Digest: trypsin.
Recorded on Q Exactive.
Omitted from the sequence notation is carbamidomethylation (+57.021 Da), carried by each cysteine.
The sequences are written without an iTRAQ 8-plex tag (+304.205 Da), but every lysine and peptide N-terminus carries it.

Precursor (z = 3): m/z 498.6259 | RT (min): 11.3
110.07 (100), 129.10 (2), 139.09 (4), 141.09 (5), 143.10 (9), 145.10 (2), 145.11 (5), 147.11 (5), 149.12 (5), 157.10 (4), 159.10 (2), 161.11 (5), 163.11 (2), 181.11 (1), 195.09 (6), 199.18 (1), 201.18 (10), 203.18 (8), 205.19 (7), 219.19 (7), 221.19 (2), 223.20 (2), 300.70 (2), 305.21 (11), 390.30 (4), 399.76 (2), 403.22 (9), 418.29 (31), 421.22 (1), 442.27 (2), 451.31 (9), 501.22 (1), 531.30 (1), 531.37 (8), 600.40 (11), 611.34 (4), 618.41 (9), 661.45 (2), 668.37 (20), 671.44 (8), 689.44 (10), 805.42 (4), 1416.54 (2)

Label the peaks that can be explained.
immonium H 110.07; tag ion 305.21; a1 390.30; y4 2+ 403.22; b1 418.29; y1 451.31; b2 531.37; b3-H2O 600.40; y2 611.34; b3 618.41; a4 661.45; y3 668.37; b4-H2O 671.44; b4 689.44; y4 805.42

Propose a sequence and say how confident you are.
IISAHGCK
P(correct): 0.99
Next best: none